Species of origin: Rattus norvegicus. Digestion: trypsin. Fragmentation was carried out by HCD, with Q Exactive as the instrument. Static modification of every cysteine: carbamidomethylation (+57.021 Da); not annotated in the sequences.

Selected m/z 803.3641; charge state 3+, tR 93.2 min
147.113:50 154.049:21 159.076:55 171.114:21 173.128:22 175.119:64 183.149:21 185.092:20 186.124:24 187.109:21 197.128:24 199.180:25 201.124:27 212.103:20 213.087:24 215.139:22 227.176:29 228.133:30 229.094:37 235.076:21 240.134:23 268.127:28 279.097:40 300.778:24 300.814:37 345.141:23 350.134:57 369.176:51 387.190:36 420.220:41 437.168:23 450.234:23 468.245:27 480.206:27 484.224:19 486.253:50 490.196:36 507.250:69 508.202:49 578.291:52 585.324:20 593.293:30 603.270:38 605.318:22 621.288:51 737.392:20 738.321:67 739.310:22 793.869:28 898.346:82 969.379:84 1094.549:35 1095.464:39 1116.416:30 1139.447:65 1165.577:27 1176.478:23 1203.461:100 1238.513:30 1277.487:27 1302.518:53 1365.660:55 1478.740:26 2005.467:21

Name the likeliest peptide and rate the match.
SAYDALPSTTVVSM[+15.9949]ACCASGSTR - highly likely, 90%

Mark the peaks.
ion	m/z
b(2)	159.076
y(1)	175.119
int AYD	350.134
int PSTT	387.190
y(4)	420.220
b(4)	437.168
a(5)	480.206
int PSTTV	486.253
b(5)-H2O	490.196
y(5)	507.250
b(5)	508.202
y(6)	578.291
int PSTTVV	585.324
a(6)	593.293
b(6)-H2O	603.270
b(6)	621.288
y(7)	738.321
y(8)	898.346
y(9)	969.379
y(10)	1116.416
y(11)	1203.461
y(12)	1302.518

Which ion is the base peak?
m/z 1203.461 = y(11); the last 11 residues (SMACCASGSTR), charge 1+.

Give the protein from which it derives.
Glycogen debranching enzyme (Agl, A6HVA9), residues 636 to 658.

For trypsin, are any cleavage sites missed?
No site was missed.

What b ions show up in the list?
b2, b4, b5 and b6.